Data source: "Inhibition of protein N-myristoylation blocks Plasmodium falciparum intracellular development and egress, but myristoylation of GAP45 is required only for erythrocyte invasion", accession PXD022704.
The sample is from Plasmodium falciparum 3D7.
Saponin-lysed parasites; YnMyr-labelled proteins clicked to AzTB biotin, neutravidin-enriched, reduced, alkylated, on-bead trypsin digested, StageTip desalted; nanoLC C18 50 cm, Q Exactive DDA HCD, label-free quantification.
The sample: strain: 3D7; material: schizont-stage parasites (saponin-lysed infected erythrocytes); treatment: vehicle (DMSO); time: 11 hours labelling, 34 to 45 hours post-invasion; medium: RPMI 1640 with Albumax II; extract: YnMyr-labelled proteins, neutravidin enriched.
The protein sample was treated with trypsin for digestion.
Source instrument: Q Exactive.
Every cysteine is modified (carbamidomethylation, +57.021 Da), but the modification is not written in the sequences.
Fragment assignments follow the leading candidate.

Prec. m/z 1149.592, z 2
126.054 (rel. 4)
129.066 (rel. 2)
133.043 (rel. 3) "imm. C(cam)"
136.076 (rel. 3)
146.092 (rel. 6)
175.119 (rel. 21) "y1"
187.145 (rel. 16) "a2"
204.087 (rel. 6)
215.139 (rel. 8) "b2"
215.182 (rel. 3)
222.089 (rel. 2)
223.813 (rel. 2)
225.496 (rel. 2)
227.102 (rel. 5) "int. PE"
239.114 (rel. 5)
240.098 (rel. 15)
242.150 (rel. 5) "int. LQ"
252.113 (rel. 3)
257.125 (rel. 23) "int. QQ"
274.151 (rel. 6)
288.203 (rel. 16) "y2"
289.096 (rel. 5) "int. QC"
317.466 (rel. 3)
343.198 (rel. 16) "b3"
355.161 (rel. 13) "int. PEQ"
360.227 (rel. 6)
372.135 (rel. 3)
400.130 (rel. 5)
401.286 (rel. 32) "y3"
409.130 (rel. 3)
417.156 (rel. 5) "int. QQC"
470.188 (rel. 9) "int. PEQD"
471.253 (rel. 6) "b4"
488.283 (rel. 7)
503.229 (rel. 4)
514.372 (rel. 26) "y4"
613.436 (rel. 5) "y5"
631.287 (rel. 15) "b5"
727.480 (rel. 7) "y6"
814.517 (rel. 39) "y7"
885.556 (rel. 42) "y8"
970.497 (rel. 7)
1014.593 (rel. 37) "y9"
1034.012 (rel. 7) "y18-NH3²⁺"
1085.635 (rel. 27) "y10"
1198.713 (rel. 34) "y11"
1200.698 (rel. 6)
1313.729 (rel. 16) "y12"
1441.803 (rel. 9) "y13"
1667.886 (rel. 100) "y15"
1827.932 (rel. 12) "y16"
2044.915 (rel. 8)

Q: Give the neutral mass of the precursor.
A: That works out to 2297.169 Da: (m/z − 1.00728) × 2.

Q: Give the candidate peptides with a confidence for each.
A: TLQQCPEQDLAEASNVLLLR (confident)

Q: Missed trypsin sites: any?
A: Count: 0.